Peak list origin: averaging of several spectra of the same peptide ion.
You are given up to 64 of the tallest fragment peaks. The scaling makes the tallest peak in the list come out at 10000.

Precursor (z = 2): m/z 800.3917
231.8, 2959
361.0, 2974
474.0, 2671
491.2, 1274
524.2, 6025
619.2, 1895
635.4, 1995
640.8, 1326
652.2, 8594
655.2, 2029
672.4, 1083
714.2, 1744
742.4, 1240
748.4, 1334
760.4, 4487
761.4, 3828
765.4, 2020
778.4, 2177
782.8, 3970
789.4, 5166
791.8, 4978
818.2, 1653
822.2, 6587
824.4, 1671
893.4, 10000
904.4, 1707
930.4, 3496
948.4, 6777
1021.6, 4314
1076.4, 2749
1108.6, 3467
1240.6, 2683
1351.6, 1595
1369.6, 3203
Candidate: TAFTASQAGIQYEGR 0.99
Chemical formula: C69H106N20O24; Theoretical neutral mass: 1598.7689 Da; Residues the ladder does not order: T1-A2, T4-A5, G14-R15
Peak identities: y2 = 231.8, y3 = 361.0, b5-H2O = 474.0, y4 = 524.2, y12(2+) = 640.8, y5 = 652.2, y13(2+) = 714.2, y6-NH3 = 748.4, b8-H2O = 760.4, y6 = 765.4, b8 = 778.4, parent-H2O(2+) = 791.8, b9-NH3 = 818.2, y7 = 822.2, y8 = 893.4, b10-H2O = 930.4, b10 = 948.4, y9 = 1021.6, b11 = 1076.4, y10 = 1108.6, b13-NH3 = 1351.6

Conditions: In terms of species, the sample is from Danio rerio. Which fragmentation method? CID. Expect fragment mass errors of up to 0.5 m/z.